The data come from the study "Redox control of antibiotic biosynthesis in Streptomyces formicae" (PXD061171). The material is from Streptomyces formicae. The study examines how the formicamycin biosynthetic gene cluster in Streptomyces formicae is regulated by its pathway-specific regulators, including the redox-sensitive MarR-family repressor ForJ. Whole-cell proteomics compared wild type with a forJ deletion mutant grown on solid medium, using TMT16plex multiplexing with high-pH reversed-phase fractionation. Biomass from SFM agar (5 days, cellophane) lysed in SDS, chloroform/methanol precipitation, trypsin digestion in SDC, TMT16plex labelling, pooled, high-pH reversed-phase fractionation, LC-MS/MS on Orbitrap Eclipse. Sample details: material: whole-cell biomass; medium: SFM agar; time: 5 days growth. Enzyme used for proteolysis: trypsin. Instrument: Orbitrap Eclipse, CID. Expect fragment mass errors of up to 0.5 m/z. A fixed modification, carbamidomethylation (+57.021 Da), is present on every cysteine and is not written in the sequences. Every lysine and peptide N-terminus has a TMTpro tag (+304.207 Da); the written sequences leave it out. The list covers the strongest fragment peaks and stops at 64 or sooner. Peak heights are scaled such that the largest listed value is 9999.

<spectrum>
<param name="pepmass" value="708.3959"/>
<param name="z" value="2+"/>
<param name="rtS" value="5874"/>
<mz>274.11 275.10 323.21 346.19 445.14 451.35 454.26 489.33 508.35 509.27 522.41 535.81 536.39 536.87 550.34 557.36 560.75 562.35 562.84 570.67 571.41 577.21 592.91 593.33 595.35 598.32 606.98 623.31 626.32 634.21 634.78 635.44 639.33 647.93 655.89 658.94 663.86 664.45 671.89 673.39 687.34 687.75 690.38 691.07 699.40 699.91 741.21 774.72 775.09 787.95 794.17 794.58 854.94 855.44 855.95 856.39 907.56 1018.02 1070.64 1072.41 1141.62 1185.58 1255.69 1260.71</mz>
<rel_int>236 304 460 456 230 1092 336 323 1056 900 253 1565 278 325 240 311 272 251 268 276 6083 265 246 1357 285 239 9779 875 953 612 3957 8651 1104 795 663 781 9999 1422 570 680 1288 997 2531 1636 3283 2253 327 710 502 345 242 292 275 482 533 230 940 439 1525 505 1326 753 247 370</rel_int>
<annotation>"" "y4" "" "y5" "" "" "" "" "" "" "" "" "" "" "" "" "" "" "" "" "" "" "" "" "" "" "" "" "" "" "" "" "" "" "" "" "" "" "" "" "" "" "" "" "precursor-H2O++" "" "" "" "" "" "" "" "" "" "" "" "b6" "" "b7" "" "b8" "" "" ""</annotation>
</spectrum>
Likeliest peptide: GLFATLYAAGGA - probable, 90%
Modified residues: only the fixed ones
Formula: C60[13C]7H103N13[15N]2O18
Theoretical neutral mass: 1414.7781 Da
Matched intensity: 10%
Bond coverage: 3 of 11
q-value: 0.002